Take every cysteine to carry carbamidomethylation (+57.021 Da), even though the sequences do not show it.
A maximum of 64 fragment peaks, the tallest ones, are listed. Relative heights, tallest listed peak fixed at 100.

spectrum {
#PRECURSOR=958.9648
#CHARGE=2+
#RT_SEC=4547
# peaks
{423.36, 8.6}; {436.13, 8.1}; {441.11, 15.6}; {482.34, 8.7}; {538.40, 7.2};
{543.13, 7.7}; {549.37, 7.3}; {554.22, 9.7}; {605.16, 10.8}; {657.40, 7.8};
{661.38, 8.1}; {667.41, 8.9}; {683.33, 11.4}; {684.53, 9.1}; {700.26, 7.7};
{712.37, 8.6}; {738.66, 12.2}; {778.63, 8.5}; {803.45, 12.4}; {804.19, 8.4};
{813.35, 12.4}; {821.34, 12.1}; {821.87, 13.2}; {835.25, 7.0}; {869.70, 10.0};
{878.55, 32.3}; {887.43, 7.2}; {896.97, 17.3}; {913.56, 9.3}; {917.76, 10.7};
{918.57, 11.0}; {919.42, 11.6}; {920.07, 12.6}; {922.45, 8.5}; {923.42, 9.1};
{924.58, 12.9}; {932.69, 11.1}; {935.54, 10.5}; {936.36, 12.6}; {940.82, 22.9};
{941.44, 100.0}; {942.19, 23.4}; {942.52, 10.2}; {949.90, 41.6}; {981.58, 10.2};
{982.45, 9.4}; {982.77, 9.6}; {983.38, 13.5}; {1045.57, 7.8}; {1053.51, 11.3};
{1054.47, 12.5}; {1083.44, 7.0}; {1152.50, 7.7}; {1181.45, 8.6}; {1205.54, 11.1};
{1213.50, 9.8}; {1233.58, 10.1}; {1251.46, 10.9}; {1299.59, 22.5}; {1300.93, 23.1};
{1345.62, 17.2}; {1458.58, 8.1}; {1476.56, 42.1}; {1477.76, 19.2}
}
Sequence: NPQCLVCGQGVVLETSR
Posterior probability: 70%
Alternative assignments: something unlisted - 30%
Precursor neutral mass: 1915.915 Da
Peak labels: 605.16 y5, 700.26 y13-H2O++, 712.37 b6, 803.45 y7, 949.90 prec-H2O++, 1045.57 y10, 1205.54 y11, 1213.50 b11

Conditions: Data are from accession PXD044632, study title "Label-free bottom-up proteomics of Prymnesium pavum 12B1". The sample was taken from Prymnesium parvum. Sample details: strain: 12B1; material: lyophilized cell pellet; extract: tryptic peptides (urea/SDS lysate). Proteins were cut into peptides with trypsin. Instrument: Orbitrap Fusion; fragmentation: CID. Fragments were measured at unit resolution, so match them within 0.5 m/z.